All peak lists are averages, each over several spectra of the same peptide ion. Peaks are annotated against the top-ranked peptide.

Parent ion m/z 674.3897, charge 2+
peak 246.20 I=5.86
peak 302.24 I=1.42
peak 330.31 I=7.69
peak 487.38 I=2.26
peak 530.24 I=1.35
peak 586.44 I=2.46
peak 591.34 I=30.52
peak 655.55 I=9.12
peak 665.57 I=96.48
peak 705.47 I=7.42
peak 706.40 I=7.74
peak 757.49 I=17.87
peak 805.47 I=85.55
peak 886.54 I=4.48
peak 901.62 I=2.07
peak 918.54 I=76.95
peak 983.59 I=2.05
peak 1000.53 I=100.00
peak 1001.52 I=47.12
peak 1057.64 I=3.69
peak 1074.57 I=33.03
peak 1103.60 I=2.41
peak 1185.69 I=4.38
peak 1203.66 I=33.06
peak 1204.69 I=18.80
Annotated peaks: 591.34 is y4 | 805.47 is y6 | 918.54 is y7 | 1074.57 is y9 | 757.49 is b6 | 1000.53 is b8 | 330.31 is y2-H2O | 901.62 is y7-NH3 | 983.59 is b8-NH3 | 246.20 is a1 | 665.57 is precursor-H2O^2 | 1001.52 is b8 isotope
Match: [+144.1021]-EGVITIQDGK[+144.1021] (confidence 99%)
Chemical formula: C53[13C]6H102N14[15N]2O19 | Backbone bonds with an ion: 5 of 9 | Order not shown by the fragments: G2-V3, T5-I6, Q7-D8, G9-K10

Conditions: The material is from Arabidopsis thaliana. Peptide fragmentation: CID. Fragment tolerance: 0.5 m/z.